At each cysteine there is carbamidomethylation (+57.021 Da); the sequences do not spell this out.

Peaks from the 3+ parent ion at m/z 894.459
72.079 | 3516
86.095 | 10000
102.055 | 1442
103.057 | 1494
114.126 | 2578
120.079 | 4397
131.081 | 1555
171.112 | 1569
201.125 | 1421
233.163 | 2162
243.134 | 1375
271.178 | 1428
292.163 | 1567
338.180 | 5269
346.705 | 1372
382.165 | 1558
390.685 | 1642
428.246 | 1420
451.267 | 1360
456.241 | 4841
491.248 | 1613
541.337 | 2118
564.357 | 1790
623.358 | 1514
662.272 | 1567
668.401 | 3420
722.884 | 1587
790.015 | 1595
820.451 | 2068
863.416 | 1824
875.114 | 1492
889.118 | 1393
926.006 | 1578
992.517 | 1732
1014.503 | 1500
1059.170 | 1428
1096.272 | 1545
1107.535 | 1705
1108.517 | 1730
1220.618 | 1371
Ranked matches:
1. GLEGVLVTESELSFIDGDAGQLIYR: fairly confident
Mods: none | Chemical formula: C119H189N29O41 | Protein match: Citrate synthase (citZ, I3R1Q7) | Residues: 8-32 | Taxon: Haloferax mediterranei | Observed mass: 2680.355 Da | Order not shown by the fragments: G1-L2, E3-V5, L6-V7, T8-F14, G17-D18, A19-G20, Y24-R25
Peak labels: 72.079 [immonium V], 86.095 [immonium L/I], 102.055 [immonium E], 120.079 [immonium F], 171.112 [b2], 243.134 [internal LE], 338.180 [y2], 346.705 [y5²⁺], 428.246 [a5], 451.267 [y3], 456.241 [b5], 564.357 [y4], 668.401 [b7], 820.451 [y7], 992.517 [y9], 1107.535 [y10], 1220.618 [y11]

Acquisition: Organism: Haloferax mediterranei ATCC 33500. Experimental condition: strain: R-4 (ATCC 33500); material: membrane fraction (detergent micelles); genotype: wild type; treatment: anaerobic with 50 mM nitrate (denitrifying); time: 6 days anaerobic incubation; medium: 20% salt water with 0.5% yeast extract; extract: Triton X-100 solubilised membrane proteins; method: reversed-phase peptide LC, positive ESI QTOF, Auto MS/MS. Digestion was done with trypsin. Fragment ions were generated by CID.